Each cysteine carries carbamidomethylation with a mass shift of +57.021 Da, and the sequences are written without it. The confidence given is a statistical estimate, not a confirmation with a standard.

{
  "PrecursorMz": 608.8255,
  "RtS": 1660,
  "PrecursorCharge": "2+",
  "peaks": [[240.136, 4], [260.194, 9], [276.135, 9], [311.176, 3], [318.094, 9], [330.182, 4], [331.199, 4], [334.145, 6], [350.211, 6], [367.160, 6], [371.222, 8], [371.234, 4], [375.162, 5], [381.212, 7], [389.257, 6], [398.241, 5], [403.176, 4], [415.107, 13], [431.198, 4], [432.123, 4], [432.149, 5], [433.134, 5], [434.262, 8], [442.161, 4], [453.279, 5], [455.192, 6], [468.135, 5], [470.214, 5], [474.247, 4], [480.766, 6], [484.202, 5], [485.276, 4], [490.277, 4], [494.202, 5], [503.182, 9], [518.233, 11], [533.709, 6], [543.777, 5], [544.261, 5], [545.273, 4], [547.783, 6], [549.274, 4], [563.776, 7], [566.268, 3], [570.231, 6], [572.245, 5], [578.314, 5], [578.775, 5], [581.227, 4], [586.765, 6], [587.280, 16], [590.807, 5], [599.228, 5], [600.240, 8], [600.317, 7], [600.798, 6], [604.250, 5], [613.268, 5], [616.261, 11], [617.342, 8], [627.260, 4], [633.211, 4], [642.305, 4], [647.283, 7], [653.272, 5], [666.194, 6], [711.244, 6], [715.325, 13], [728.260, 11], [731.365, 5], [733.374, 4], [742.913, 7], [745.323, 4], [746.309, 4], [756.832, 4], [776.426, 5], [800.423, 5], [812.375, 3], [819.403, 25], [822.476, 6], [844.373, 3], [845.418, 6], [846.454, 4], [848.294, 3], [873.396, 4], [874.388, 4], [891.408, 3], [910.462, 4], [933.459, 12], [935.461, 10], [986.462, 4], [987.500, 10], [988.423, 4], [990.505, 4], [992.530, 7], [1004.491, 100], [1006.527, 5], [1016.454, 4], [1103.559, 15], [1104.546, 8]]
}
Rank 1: IVANSDDIEKI 99%
Explained intensity: 32% | Bonds covered: 8 of 10 | Protein match: Ribonuclease D (rnd, Q57DZ9) | Residues: 327-337
Peak labels: 260.194 -> y2 | 617.342 -> y5 | 819.403 -> y7 | 933.459 -> y8 | 1004.491 -> y9 | 1103.559 -> y10 | 398.241 -> b4 | 485.276 -> b5 | 715.325 -> b7 | 371.234 -> y3-H2O | 986.462 -> y9-H2O | 543.777 -> y10-NH3²⁺ | 381.212 -> b4-NH3 | 600.317 -> precursor-NH3²⁺ | 318.094 -> internal SDD

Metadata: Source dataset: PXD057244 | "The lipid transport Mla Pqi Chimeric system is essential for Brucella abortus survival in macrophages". This sample is of Brucella abortus origin. Cells lysed with DDM buffer and sonicated; avidin blocking; MpcA-StrepTag affinity purification on MagStrep XT beads; FASP tryptic digestion; LC-MS/MS on a timsTOF Pro. The sample: material: cell lysate; extract: Strep-tag affinity pull-down of MpcA (MagStrep XT beads). For digestion, trypsin was used. The mass spectrometer used for acquisition was timsTOF Pro.